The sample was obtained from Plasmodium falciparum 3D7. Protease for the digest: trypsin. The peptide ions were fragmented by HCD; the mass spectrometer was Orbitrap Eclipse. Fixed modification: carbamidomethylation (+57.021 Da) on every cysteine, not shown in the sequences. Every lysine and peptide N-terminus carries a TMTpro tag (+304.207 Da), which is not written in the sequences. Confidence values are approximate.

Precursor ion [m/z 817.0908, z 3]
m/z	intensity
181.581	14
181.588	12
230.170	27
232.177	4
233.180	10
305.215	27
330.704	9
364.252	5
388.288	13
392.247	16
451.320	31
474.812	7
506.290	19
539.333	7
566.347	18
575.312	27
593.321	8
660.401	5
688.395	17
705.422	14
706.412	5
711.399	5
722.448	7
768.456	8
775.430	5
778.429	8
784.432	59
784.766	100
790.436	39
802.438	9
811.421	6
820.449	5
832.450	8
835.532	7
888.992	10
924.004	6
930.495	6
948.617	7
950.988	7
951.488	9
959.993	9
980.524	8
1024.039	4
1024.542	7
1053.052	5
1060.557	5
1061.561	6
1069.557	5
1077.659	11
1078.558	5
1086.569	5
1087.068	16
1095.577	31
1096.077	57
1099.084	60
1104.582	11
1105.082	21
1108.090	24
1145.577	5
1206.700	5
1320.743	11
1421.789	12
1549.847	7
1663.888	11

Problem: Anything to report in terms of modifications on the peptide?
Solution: Yes; phosphorylation on S3.

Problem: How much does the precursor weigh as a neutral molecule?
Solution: Applying (m/z − 1.00728) × 3 yields 2448.251 Da.

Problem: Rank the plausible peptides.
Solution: SNS(ph)LNQTNEEIIRDK
How sure: firm

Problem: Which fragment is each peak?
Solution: 305.215 -> whole tag, 364.252 -> a1, 392.247 -> b1, 451.320 -> y1, 474.812 -> y5++, 506.290 -> b2, 539.333 -> y6++, 566.347 -> y2, 575.312 -> b3-H3PO4, 688.395 -> b4-H3PO4, 705.422 -> y3-NH3, 711.399 -> y9++, 722.448 -> y3, 775.430 -> y10++, 784.432 -> precursor-H3PO4+++, 784.766 -> precursor-H3PO4+++ iso1, 802.438 -> b5-H3PO4, 811.421 -> precursor-NH3+++, 832.450 -> y11++, 835.532 -> y4, 888.992 -> y12++, 930.495 -> b6-H3PO4, 948.617 -> y5, 950.988 -> b14-H3PO4++, 951.488 -> b14-H3PO4++ iso1, 980.524 -> y14-H3PO4++, 1077.659 -> y6, 1145.577 -> b8-H3PO4, 1206.700 -> y7, 1320.743 -> y8, 1421.789 -> y9, 1549.847 -> y10, 1663.888 -> y11

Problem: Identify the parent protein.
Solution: Inner membrane complex protein 1f, putative (PF3D7_1351700, A0A5K1K988), residues 100 to 114.